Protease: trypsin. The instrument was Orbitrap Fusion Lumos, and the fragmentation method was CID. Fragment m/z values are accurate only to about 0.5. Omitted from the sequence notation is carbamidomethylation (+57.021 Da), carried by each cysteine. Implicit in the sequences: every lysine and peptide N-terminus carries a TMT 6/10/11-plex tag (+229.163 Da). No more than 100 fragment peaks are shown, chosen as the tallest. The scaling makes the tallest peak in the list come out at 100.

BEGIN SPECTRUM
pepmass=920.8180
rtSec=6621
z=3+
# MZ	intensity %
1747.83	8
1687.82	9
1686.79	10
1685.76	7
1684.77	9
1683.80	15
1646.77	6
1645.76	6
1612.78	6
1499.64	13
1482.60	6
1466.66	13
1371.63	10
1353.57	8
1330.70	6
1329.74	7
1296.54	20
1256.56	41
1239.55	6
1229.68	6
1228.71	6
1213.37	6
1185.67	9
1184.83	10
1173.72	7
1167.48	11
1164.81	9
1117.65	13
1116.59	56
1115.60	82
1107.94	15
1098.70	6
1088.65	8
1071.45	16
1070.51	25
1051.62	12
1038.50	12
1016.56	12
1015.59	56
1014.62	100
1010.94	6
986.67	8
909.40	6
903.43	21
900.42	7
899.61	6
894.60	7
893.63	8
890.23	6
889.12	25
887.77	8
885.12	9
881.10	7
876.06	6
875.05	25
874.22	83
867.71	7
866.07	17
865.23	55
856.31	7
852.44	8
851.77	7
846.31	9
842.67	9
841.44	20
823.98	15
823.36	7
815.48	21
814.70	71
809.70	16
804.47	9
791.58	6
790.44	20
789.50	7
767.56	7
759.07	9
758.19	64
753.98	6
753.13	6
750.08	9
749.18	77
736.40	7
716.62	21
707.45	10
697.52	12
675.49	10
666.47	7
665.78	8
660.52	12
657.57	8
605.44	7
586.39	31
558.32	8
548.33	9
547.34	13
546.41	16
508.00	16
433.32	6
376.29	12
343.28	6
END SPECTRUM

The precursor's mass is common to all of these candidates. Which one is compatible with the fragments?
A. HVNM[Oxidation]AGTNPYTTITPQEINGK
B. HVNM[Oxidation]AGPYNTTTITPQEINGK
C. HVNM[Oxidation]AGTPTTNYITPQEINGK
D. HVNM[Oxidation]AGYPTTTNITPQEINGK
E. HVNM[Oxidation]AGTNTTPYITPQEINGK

Pick A, HVNM[Oxidation]AGTNPYTTITPQEINGK.

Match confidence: good, 90%
Fragment ions:
376.29: y1
433.32: y2
508.00: y7^2
558.32: y8^2
660.52: y4
665.78: b10^2 or y10^2
716.62: b11^2
789.50: y5
823.36: b13^2
846.31: y13^2
874.22: b14^2
899.61: y6-18
900.42: y6-17
903.43: y14^2
986.67: b16^2
1014.62: y7
1015.59: y7 13C
1070.51: b8
1071.45: b8 13C
1107.94: b18^2
1115.60: y8
1116.59: y8 13C
1164.81: b19^2
1167.48: b9
1228.71: y9
1229.68: y9 13C
1329.74: y10
1645.76: b13
1646.77: b13 13C